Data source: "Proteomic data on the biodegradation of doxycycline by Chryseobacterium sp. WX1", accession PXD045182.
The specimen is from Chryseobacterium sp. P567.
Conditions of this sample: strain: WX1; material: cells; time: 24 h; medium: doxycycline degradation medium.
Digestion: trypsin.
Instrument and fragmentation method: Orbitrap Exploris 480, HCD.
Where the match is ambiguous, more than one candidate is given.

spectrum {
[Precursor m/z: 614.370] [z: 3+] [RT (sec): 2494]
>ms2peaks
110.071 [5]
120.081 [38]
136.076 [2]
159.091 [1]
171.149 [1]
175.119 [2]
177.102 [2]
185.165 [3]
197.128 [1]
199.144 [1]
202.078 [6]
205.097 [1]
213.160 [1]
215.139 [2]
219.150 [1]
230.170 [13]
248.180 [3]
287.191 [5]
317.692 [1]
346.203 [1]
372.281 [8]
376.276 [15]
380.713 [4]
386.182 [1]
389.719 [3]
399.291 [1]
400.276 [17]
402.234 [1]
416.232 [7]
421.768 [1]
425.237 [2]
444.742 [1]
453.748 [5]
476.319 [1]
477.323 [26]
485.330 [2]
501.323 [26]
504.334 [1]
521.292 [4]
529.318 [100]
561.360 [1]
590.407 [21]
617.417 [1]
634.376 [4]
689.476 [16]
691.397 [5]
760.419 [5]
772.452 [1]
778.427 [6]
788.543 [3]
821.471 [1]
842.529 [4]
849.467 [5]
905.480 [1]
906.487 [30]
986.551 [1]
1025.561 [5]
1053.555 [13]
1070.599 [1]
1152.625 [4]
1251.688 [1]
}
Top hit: (+229.16)-SGFLGSAGFVVITK(+229.16)
Posterior probability: 99%
Molecular formula: C81[13C]8H143N17[15N]2O22
Calculated monoisotopic mass: 1840.0864 Da
Intensity explained: 52%
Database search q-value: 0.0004
Measured neutral mass: 1840.088 Da
Peak identities:
120.081 imm. F
171.149 internal-VV-28
177.102 internal-GF-28
185.165 internal-VI-28
197.128 internal-IT-18
199.144 internal-VV
205.097 internal-GF
213.160 internal-VI
215.139 internal-IT
230.170 whole tag
287.191 y3-17^2+
376.276 y1
477.323 y2
521.292 b3
590.407 y3
634.376 b4
689.476 y4
691.397 b5
760.419 b6-18
778.427 b6
788.543 y5
821.471 a7
849.467 b7
906.487 b8
1025.561 a9
1053.555 b9
1152.625 b10
1251.688 b11